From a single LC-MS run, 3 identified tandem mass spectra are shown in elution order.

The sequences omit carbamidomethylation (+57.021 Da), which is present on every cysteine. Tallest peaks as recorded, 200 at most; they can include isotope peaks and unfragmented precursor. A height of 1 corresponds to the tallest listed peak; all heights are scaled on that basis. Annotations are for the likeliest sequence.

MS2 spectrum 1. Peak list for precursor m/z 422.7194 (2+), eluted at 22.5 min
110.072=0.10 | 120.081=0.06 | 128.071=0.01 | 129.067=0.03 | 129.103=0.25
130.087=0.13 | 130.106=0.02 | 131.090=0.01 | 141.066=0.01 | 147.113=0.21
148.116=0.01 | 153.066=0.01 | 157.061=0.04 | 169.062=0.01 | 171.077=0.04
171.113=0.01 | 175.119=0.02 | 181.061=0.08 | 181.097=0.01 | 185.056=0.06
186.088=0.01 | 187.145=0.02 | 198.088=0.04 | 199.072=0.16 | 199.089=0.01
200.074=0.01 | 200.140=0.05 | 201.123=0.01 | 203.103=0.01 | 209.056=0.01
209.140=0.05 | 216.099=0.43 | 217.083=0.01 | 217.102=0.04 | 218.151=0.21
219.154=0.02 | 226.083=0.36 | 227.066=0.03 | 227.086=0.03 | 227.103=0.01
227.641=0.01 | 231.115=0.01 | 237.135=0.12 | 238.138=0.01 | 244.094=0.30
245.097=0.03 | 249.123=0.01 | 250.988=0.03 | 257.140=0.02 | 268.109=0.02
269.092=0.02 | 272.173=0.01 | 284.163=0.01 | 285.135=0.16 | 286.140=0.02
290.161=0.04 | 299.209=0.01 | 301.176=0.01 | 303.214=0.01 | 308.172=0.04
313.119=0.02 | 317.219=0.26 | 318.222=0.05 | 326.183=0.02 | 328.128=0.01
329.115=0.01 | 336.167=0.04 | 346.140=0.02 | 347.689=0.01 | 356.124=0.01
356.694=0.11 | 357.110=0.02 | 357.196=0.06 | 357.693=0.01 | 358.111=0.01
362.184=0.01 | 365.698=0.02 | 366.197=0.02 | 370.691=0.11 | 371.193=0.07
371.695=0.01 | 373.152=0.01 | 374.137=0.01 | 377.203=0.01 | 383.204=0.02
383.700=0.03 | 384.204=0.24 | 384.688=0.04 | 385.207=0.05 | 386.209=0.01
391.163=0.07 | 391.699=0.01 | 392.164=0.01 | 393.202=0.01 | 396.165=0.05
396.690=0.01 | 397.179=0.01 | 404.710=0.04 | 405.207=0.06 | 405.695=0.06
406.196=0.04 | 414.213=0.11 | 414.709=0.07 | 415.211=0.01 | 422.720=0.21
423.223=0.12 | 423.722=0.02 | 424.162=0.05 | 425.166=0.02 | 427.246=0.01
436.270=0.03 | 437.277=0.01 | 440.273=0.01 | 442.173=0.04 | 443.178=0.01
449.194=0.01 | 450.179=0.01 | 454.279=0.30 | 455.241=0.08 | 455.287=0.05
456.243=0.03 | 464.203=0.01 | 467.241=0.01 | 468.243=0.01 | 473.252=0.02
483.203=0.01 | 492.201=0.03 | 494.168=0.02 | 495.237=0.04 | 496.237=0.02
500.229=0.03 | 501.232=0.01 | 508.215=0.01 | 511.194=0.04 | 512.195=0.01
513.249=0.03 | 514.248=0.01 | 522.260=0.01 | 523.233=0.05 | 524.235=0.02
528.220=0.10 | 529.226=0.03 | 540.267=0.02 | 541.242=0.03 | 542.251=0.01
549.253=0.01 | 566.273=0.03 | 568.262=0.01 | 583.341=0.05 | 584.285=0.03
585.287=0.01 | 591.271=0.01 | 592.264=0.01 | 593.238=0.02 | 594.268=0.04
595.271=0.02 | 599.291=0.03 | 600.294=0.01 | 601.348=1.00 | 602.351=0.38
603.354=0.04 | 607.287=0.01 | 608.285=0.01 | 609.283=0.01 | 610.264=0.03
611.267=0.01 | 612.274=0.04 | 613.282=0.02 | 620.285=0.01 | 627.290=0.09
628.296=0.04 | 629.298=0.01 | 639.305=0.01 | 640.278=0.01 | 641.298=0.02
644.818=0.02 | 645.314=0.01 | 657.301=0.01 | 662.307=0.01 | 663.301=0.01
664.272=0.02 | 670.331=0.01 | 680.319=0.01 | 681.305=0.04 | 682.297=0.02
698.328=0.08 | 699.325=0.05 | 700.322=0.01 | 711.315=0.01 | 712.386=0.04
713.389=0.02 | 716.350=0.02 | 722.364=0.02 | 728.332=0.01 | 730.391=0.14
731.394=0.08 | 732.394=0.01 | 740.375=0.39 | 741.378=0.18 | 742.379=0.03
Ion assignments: 110.072 [immonium H], 120.081 [immonium F], 129.103 [y(1)-H2O], 130.087 [y(1)-NH3], 130.106 [y(1)-H2O 13C], 131.090 [y(1)-NH3 13C], 147.113 [y(1)], 148.116 [y(1) 13C], 171.113 [int VA], 200.140 [y(2)-H2O], 201.123 [y(2)-NH3], 209.140 [int HV-CO], 216.099 [a(2)], 217.102 [a(2) 13C], 218.151 [y(2)], 219.154 [y(2) 13C], 226.083 [b(2)-H2O], 227.066 [b(2)-NH3], 227.086 [b(2)-H2O 13C], 227.641 [y(4)^2], 237.135 [int HV], 238.138 [int HV 13C], 244.094 [b(2)], 245.097 [b(2) 13C], 257.140 [int FH-CO], 285.135 [int FH], 286.140 [int FH 13C], 299.209 [y(3)-H2O], 301.176 [y(5)^2], 308.172 [int HVA], 317.219 [y(3)], 318.222 [y(3) 13C], 356.694 [y(6)-H2O^2], 357.196 [y(6)-H2O^2 13C], 365.698 [y(6)^2], 373.152 [b(3)-H2O], 374.137 [b(3)-NH3], 384.204 [int FHV], 385.207 [int FHV 13C], 386.209 [int FHV 13C2], 391.163 [b(3)], 392.164 [b(3) 13C], 422.720 [parent^2], 423.223 [parent^2 13C], 423.722 [parent^2 13C2], 436.270 [y(4)-H2O], 437.277 [y(4)-H2O 13C], 454.279 [y(4)], 455.241 [int FHVA], 455.287 [y(4) 13C], 456.243 [int FHVA 13C], 500.229 [a(4)], 501.232 [a(4) 13C], 511.194 [b(4)-NH3], 512.195 [b(4)-NH3 13C], 513.249 [int EFHV], 514.248 [int EFHV 13C], 528.220 [b(4)], 529.226 [b(4) 13C], 599.291 [a(5)], 600.294 [a(5) 13C], 601.348 [y(5)], 602.351 [y(5) 13C], 603.354 [y(5) 13C2], 610.264 [b(5)-NH3], 611.267 [b(5)-NH3 13C], 627.290 [b(5)], 628.296 [b(5) 13C], 629.298 [b(5) 13C2], 670.331 [a(6)], 680.319 [b(6)-H2O], 681.305 [b(6)-NH3], 698.328 [b(6)], 699.325 [b(6) 13C], 700.322 [b(6) 13C2], 712.386 [y(6)-H2O], 713.389 [y(6)-H2O 13C], 730.391 [y(6)], 731.394 [y(6) 13C], 732.394 [y(6) 13C2]
Suggested sequence: NEFHVAK (prob. 99%)
Bonds covered: 6 of 6

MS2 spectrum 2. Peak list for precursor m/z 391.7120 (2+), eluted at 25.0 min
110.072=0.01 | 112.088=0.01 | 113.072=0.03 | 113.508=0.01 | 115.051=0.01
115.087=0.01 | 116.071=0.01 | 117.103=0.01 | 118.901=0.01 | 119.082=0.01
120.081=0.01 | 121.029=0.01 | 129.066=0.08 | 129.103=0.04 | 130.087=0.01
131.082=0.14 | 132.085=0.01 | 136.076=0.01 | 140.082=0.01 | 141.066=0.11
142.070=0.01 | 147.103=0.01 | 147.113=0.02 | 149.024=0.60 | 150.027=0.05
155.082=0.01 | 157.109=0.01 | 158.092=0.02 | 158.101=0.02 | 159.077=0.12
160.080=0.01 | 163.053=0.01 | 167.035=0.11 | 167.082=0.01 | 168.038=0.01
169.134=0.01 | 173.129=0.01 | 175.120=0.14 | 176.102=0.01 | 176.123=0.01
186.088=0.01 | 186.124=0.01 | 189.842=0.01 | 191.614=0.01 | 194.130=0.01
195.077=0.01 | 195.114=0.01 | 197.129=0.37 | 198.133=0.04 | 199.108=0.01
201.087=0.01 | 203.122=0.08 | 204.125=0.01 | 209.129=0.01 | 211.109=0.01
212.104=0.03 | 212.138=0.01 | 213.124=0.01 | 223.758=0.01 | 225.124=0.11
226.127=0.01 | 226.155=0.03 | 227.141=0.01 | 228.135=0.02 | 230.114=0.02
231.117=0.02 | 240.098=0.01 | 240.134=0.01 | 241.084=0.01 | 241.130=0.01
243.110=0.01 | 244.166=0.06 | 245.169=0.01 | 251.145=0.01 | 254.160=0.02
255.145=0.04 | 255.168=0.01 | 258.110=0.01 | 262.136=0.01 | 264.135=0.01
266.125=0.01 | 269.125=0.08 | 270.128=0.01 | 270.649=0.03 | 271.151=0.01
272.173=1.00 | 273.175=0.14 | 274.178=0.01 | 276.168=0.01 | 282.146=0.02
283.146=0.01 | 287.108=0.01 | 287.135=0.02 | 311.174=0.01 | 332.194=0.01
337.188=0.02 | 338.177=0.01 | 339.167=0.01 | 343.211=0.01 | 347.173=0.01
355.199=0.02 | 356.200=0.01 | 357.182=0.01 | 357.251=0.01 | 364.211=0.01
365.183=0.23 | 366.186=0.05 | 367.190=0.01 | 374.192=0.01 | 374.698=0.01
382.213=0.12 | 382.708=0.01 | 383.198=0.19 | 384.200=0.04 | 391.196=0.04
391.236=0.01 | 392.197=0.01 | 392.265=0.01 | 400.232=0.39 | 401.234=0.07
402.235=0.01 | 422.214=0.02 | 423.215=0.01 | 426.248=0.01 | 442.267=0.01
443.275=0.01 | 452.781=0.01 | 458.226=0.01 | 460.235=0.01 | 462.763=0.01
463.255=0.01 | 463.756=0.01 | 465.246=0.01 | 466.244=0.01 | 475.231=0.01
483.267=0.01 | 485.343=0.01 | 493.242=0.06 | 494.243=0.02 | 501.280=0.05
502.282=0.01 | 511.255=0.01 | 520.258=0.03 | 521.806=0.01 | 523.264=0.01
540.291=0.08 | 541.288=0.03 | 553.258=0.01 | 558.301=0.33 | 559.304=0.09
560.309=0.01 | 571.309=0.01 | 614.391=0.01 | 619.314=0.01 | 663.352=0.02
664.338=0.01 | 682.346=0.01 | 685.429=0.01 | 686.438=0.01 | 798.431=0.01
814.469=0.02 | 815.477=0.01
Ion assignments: 112.088 [immonium R-NH3], 131.082 [int GT-CO], 132.085 [int GT-CO 13C], 141.066 [int GT-H2O], 142.070 [int GT-H2O 13C], 157.109 [y(1)-H2O], 158.092 [y(1)-NH3], 159.077 [int GT], 160.080 [int GT 13C], 175.120 [y(1)], 176.123 [y(1) 13C], 197.129 [a(2)], 198.133 [a(2) 13C], 212.104 [int TQ-H2O], 225.124 [b(2)], 226.127 [b(2) 13C], 230.114 [int TQ], 251.145 [y(4)^2], 254.160 [y(2)-H2O], 255.145 [y(2)-NH3], 264.135 [b(3)-H2O], 269.125 [int GTQ-H2O], 270.128 [int GTQ-H2O 13C], 270.649 [y(5)-H2O^2], 271.151 [y(5)-H2O^2 13C], 272.173 [y(2)], 273.175 [y(2) 13C], 274.178 [y(2) 13C2], 282.146 [b(3)], 283.146 [b(3) 13C], 287.135 [int GTQ], 355.199 [a(4)], 356.200 [a(4) 13C], 365.183 [b(4)-H2O], 366.186 [b(4)-H2O 13C], 367.190 [b(4)-H2O 13C2], 382.708 [parent-H2O^2], 383.198 [b(4)], 384.200 [b(4) 13C], 400.232 [y(3)], 401.234 [y(3) 13C], 402.235 [y(3) 13C2], 483.267 [y(4)-H2O], 493.242 [b(5)-H2O], 494.243 [b(5)-H2O 13C], 501.280 [y(4)], 502.282 [y(4) 13C], 511.255 [b(5)], 540.291 [y(5)-H2O], 558.301 [y(5)], 559.304 [y(5) 13C], 560.309 [y(5) 13C2]
Suggested sequence: [Gln->pyro-Glu]-QIGTQPR (prob. 99%)
Bonds covered: 5 of 6

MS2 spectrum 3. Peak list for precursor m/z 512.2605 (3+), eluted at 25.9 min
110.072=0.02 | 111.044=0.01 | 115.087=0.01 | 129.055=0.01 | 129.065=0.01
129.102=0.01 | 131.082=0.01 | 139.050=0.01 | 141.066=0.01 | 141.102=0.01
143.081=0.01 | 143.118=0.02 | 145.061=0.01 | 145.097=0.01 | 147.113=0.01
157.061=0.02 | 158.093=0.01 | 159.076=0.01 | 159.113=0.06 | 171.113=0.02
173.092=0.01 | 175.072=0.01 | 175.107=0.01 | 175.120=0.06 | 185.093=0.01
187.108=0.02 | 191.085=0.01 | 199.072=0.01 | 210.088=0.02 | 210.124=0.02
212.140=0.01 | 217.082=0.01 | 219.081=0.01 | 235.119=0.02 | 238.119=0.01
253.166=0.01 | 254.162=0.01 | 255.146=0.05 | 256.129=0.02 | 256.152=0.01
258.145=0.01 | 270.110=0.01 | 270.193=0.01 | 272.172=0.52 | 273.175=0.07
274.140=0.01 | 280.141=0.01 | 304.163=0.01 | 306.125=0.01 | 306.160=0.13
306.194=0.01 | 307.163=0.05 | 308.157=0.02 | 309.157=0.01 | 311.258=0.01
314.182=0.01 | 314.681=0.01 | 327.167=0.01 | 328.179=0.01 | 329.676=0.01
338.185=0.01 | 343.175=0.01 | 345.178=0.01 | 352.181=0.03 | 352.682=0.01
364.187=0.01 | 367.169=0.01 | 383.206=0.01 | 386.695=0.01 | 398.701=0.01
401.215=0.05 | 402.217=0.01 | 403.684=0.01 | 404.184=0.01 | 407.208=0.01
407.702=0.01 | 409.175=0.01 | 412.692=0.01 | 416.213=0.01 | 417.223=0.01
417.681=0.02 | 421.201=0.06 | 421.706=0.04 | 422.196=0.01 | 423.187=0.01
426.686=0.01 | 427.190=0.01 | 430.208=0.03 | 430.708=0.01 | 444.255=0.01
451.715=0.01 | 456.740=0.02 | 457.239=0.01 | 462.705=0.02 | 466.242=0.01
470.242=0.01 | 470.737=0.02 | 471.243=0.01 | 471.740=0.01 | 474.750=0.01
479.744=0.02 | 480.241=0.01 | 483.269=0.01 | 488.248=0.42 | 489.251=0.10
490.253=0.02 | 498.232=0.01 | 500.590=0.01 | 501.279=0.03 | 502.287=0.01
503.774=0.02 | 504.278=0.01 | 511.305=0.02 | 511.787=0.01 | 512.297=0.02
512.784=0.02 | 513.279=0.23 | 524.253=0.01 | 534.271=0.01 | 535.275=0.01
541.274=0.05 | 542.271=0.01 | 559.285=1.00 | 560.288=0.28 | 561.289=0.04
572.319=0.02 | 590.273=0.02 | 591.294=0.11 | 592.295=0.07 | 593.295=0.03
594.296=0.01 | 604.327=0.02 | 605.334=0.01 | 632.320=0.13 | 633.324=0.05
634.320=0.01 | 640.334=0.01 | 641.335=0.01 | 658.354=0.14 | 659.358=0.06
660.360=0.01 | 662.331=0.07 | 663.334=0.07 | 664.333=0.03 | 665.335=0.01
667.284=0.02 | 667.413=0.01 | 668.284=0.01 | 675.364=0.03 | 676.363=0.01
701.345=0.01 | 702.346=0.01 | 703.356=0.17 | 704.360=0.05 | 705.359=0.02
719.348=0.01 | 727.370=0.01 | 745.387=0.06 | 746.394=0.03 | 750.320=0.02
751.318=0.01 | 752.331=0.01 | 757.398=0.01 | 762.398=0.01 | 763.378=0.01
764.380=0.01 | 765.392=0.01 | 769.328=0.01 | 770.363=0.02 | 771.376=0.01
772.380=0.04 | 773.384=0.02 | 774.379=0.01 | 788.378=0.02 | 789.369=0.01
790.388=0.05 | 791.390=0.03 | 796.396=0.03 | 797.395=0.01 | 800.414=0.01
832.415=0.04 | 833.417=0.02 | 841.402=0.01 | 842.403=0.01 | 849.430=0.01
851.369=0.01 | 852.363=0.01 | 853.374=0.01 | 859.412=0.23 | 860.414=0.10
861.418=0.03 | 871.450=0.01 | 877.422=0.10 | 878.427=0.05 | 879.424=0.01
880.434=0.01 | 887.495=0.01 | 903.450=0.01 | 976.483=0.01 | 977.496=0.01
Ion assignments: 131.082 [int AS-CO], 141.066 [int AS-H2O], 143.118 [int VA-CO], 145.061 [int GS], 157.061 [int SS-H2O], 158.093 [y(1)-NH3], 159.076 [int AS], 159.113 [int SV-CO], 171.113 [int VA], 175.072 [int SS], 175.120 [y(1)], 187.108 [int SV], 191.085 [int SM-CO], 199.072 [int SE-H2O], 217.082 [int SE], 219.081 [int SM], 253.166 [b(2)-NH3], 254.162 [y(2)-H2O], 255.146 [y(2)-NH3], 256.129 [int SSV-H2O], 256.152 [y(2)-NH3 13C], 258.145 [int SVA], 270.193 [b(2)], 272.172 [y(2)], 273.175 [y(2) 13C], 274.140 [int SSV], 329.676 [y(6)^2], 343.175 [b(7)-H2O^2], 345.178 [int ASSV], 352.181 [b(7)^2], 352.682 [b(7)^2 13C], 364.187 [y(7)-H2O^2], 383.206 [y(3)-H2O], 386.695 [b(8)-H2O^2], 401.215 [y(3)], 402.217 [y(3) 13C], 430.208 [b(9)-H2O^2], 430.708 [b(9)-H2O^2 13C], 479.744 [b(10)-H2O^2], 480.241 [b(10)-H2O^2 13C], 483.269 [b(5)-H2O], 488.248 [y(4)], 489.251 [y(4) 13C], 490.253 [y(4) 13C2], 501.279 [b(5)], 502.287 [b(5) 13C], 541.274 [y(5)-H2O], 559.285 [y(5)], 560.288 [y(5) 13C], 561.289 [y(5) 13C2], 604.327 [a(6)], 605.334 [a(6) 13C], 632.320 [b(6)], 633.324 [b(6) 13C], 658.354 [y(6)], 659.358 [y(6) 13C], 660.360 [y(6) 13C2], 675.364 [a(7)], 676.363 [a(7) 13C], 703.356 [b(7)], 704.360 [b(7) 13C], 705.359 [b(7) 13C2], 727.370 [y(7)-H2O], 745.387 [y(7)], 746.394 [y(7) 13C], 762.398 [a(8)], 772.380 [b(8)-H2O], 773.384 [b(8)-H2O 13C], 790.388 [b(8)], 791.390 [b(8) 13C], 832.415 [y(8)], 833.417 [y(8) 13C], 849.430 [a(9)], 859.412 [b(9)-H2O], 860.414 [b(9)-H2O 13C], 861.418 [b(9)-H2O 13C2], 877.422 [b(9)], 878.427 [b(9) 13C], 879.424 [b(9) 13C2], 880.434 [b(9) 13C3], 903.450 [y(9)], 976.483 [b(10)]
Suggested sequence: LRGSSMASSVASEPR (prob. 99%)
Bonds covered: 11 of 14

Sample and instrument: Derived from Homo sapiens. Protein digestion was performed with trypsin. For these spectra the fragmentation method was HCD.